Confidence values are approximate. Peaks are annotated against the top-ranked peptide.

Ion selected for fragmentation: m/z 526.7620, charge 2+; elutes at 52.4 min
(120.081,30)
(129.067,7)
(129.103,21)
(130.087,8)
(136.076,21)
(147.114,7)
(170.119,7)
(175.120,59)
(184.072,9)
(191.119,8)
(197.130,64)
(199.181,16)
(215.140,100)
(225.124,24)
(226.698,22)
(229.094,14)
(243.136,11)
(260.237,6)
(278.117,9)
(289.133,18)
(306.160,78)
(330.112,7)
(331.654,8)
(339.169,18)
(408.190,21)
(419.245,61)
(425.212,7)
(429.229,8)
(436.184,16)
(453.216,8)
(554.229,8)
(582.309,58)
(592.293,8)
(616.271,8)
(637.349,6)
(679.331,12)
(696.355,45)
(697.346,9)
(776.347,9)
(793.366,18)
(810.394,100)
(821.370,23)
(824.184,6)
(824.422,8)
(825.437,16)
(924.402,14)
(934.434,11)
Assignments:
136.08: Y immonium
175.12: y1
215.14: a2
225.12: b2-H2O
229.09: int(NN)
243.14: b2
289.13: y2-NH3
306.16: y2
339.17: b3-H2O
419.25: y3
582.31: y4
616.27: b5-H2O
679.33: y5-NH3
696.36: y5
793.37: y6-NH3
810.39: y6
Match: ELNNYIMR
Confidence: 99%
PTMs: none; Formula: C45H73N13O14S; Precursor mass error: -2.5 ppm; Explained intensity: 61%; Source protein: Nucleolar protein 58 (NOP58, Q9Y2X3); Taxon: Homo sapiens; Observed mass: 1051.509 Da; Order not shown by the fragments: E1-L2

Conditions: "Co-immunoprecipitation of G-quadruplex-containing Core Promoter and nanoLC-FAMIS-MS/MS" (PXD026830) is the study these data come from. The material is from Homo sapiens. Proteins were digested with trypsin. Acquisition: HCD on Orbitrap Exploris 480.